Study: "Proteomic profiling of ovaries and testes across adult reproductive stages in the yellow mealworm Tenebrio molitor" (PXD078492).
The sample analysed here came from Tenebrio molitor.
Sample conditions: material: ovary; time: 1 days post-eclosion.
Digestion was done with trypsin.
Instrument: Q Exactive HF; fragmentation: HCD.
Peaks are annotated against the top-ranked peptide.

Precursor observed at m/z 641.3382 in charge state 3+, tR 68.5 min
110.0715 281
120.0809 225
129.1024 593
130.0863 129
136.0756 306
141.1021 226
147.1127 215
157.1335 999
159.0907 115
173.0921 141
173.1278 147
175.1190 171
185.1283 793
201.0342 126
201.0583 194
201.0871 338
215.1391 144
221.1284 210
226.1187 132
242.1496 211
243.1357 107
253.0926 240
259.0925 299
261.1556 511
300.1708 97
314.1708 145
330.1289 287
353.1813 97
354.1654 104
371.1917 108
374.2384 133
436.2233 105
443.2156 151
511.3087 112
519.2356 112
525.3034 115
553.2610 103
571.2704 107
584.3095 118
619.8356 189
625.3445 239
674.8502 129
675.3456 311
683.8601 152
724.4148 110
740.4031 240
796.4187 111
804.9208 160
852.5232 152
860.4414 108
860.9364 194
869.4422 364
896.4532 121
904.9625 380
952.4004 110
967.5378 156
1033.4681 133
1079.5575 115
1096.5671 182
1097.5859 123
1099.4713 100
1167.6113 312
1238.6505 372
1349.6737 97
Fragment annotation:
mz,ion
147.11,y1 +K
261.16,y2 +N
374.24,y3 +L
625.34,y5 +NH
724.41,y6 +V
967.54,y8 +DK
1096.57,y9 +E
1167.61,y10 +A
584.31,y10++
1238.65,y11 +A
619.84,y11++
683.86,y12++ +Q
740.40,y13++ +L
804.92,y14++ +E
869.44,y15++ +E
904.96,y16++ +A
185.13,b2 +IA
314.17,b3 +E
443.22,b4 +E
129.10,y1-H2O
130.09,y1-NH3
1079.56,y9-NH3
1349.67,y12-NH3
674.85,y12-H2O++
675.35,y12-NH3++
796.42,y14-NH3++
860.44,y15-H2O++
860.94,y15-NH3++
896.45,y16-NH3++
157.13,a2
173.09,int AE-CO
201.09,int AE
215.14,int EL-CO
242.15,int LQ
243.14,int EL
259.09,int EE
330.13,int AEE
353.18,int ELQ-H2O
371.19,int ELQ
110.07,Imm-H
Sequences that fit:
- IAEELQAAEDKVNHLNK	99%
Chemical formula: C82H136N24O29 | Precursor error: +1.2 ppm | Share of listed intensity explained: 73% | Bonds covered: 14 of 16 | Protein: Myosin heavy chain, muscle (GEV33_005107, A0A8J6HQ90) | Organism: Tenebrio molitor | Precursor neutral mass: 1920.993 Da | Residues the ladder does not order: D10-K11, N13-H14